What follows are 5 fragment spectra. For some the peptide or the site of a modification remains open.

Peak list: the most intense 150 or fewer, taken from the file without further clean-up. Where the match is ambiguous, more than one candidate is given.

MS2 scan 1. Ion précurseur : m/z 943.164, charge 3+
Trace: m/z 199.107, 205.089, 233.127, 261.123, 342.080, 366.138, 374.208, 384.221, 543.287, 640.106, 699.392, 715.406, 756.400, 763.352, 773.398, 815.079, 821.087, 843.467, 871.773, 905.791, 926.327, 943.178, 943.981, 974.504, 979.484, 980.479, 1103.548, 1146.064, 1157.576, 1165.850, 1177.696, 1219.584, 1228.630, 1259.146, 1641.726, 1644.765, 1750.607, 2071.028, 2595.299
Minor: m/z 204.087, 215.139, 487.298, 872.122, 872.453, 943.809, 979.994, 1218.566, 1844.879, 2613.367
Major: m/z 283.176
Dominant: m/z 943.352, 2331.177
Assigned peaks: 374.208 [y3 +QAR]; 487.298 [y4 +I]; 715.406 [y6 +LD]; 843.467 [y7 +Q]; 974.504 [y8 +M]; 1103.548 [y9 +E]; 1644.765 [y14]; 1844.879 [y16 +TV]; 979.484 [y17(2+) +L]; 2071.028 [y18 +I]; 2331.177 [y20 +PY]; 2613.367 [y23 +PGK]; 215.139 [b2 +IT]; 1157.576 [y20-17(2+)]; 2595.299 [y23-18]; 199.107 [int(TP)]; 233.127 [int(PY-28)]; 261.123 [int(PY)]; 283.176 [int(PGK)]; 384.221 [int(TPGK)]; 543.287 [int(PGKPY)]
Candidate: ITPGKPYILTVPGHLDEMQLDIQAR and a sodium ion in place of a proton (+21.982 Da), position not fixed by the fragments
How sure: highly likely
Observed mass: 2826.470 Da

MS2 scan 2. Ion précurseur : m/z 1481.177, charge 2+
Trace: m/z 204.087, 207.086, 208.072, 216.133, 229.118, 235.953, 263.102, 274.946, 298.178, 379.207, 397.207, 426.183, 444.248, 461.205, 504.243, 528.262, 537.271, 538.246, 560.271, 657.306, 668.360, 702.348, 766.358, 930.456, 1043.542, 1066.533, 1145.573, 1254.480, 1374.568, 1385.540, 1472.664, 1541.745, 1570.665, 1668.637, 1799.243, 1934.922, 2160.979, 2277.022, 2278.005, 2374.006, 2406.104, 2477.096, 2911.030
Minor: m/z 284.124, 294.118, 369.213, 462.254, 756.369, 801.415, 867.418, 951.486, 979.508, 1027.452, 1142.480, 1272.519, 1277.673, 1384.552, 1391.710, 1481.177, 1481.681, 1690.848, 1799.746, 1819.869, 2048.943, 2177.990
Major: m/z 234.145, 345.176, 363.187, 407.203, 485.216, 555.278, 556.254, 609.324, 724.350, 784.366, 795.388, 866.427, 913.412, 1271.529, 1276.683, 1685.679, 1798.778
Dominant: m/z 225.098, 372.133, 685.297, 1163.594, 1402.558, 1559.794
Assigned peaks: 609.324 [y5]; 795.388 [y6 +W]; 1541.745 [y11]; 2048.943 [y15]; 1271.529 [b11]
Candidate: EDSPATFYC[+57.0215]ISM[+15.9949]QWFREWESFVK selected as M+2
How sure: less likely
Other contenders: TDTVFSNSSNRWM[+15.9949]YPSDRPLQSNDK [less likely]
Observed mass: 2960.339 Da (M+2 peak)

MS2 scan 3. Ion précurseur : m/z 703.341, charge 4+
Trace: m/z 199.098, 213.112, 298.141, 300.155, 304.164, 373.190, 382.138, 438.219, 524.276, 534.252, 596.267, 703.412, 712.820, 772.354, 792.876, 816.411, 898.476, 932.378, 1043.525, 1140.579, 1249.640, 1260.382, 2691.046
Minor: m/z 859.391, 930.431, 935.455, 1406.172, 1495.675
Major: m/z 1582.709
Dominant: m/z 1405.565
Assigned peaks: 304.164 [y2 +ER]; 534.252 [y4 +TE]; 772.354 [y6 +HT]; 859.391 [y7 +S]; 930.431 [y8 +A]; 1043.525 [y9 +I]; 712.820 [y11(2+) +YW[+31.9898]]; 1495.675 [y12 +A]; 1582.709 [y13 +S]; 816.411 [b8]; 300.155 [int(ALD)]
Candidate: STQDTVIALDALSAYW[+31.9898]IASHTTEER
How sure: about even
Observed mass: 2809.335 Da

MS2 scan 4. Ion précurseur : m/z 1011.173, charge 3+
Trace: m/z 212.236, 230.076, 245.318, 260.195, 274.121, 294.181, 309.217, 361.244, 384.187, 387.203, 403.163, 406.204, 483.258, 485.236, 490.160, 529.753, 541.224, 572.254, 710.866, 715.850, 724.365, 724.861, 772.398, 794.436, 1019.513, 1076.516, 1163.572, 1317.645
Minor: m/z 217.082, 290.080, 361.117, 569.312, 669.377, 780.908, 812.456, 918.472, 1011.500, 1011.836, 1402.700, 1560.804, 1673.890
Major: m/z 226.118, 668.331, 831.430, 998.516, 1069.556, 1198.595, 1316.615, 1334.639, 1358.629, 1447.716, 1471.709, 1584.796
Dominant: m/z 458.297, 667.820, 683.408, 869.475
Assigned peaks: 260.195 [y2 +IK]; 361.244 [y3 +T]; 458.297 [y4 +P]; 683.408 [y6 +PQ]; 812.456 [y7 +E]; 869.475 [y8 +G]; 998.516 [y9 +E]; 1069.556 [y10 +A]; 1198.595 [y11 +E]; 1358.629 [y12 +C[+57.0215]]; 1471.709 [y13 +L]; 1584.796 [y14 +L]; 569.312 [b5]; 831.430 [b7 +VY]; 918.472 [b8 +S]; 1019.513 [b9 +T]; 1163.572 [b11 +GS]; 1334.639 [b13 +NG]; 667.820 [b13(2+)]; 1447.716 [b14 +I]; 724.365 [b14(2+)]; 1560.804 [b15 +L]; 780.908 [b15(2+)]; 1673.890 [b16 +L]; 794.436 [y7-18]; 1316.615 [b13-18]; 715.850 [b14-17(2+)]; 772.398 [b15-17(2+)]; 226.118 [int(PQ)]; 274.121 [int(LC[+57.0215])]; 290.080 [int(C[+57.0215]E)]; 361.117 [int(C[+57.0215]EA)]; 384.187 [int(PQSA)]; 403.163 [int(LC[+57.0215]E)]; 483.258 [int(PQSAV)]; 490.160 [int(C[+57.0215]EAE)]; 724.861 [b14(2+)+i]
Candidate: [+57.0215]-KPQSAVYSTGSNGILLC[+57.0215]EAEGEPQPTIK
How sure: less likely
Other contenders: K[+57.0215]PQSAVYSTGSNGILLC[+57.0215]EAEGEPQPTIK [less likely]
Observed mass: 3030.497 Da

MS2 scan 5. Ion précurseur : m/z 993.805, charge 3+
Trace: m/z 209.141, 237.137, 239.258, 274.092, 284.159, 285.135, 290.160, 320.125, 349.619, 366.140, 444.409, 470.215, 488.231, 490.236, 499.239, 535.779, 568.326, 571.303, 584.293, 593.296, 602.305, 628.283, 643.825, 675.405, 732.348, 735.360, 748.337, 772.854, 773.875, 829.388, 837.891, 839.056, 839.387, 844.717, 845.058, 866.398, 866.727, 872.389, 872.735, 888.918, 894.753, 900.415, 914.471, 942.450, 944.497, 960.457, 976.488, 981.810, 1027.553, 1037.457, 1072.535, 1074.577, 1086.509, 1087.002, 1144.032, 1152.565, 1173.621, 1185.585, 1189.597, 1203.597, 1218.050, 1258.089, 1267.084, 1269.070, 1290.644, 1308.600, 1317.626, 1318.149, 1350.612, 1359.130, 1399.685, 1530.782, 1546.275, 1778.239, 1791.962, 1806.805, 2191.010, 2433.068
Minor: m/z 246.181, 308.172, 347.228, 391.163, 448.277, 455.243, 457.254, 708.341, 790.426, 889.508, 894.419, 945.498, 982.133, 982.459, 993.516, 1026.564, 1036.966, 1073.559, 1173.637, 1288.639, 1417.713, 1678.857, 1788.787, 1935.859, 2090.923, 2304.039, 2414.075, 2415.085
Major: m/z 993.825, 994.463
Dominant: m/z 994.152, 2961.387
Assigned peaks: 246.181 [y2 +VK]; 347.228 [y3 +T]; 448.277 [y4 +T]; 675.405 [y6 +QV]; 790.426 [y7 +D]; 889.508 [y8 +V]; 1026.564 [y9 +H]; 1173.621 [y10 +F]; 1288.639 [y11 +D]; 1417.713 [y12 +E]; 773.875 [y13(2+) +E]; 888.918 [y15(2+) +TE]; 488.231 [b3 +W[+15.9949]ER]; 732.348 [b5 +PF]; 960.457 [b7 +EV]; 1203.597 [b9 +KD]; 602.305 [b9(2+)]; 1806.805 [b14]; 2090.923 [b16 +FH]; 2433.068 [b19 +VDQ]; 1399.685 [y12-18]; 829.388 [y14-18(2+)]; 470.215 [b3-18]; 942.450 [b7-18]; 535.779 [b8-18(2+)]; 1185.585 [b9-18]; 593.296 [b9-18(2+)]; 643.825 [b10-18(2+)]; 708.341 [b11-18(2+)]; 772.854 [b12-18(2+)]; 1788.787 [b14-18]; 1935.859 [b15-18]; 1036.966 [b16-18(2+)]; 1086.509 [b17-18(2+)]; 1308.600 [b21-17(2+)]; 1359.130 [b22-17(2+)]; 1087.002 [b17-18(2+)+i]
Candidate: W[+15.9949]ERPFEVKDTEEEDFHVDQVTTVK
How sure: about even
Other contenders: WERP[+15.9949]FEVKDTEEEDFHVDQVTTVK [less likely]
Observed mass: 2978.393 Da

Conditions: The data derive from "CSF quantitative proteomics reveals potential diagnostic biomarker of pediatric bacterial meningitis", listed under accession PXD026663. Sampled organism(s): Homo sapiens. Digested with trypsin. Instrument used: Q Exactive. Note that fragments of known charge are reported as if singly charged.